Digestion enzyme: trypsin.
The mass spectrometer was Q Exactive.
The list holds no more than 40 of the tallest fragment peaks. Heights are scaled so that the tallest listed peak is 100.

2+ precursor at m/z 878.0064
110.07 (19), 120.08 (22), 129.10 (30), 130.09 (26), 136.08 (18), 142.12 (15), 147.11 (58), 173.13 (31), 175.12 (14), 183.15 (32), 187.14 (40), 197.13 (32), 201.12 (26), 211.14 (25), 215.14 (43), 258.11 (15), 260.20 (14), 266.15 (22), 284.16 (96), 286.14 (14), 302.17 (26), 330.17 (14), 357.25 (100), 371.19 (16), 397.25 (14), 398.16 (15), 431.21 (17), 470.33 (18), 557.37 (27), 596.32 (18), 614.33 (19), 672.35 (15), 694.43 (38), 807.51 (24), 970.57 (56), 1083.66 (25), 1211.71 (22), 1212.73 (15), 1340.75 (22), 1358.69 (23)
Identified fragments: no assignments
Best hit: not identified
Measured neutral mass: 1753.998 Da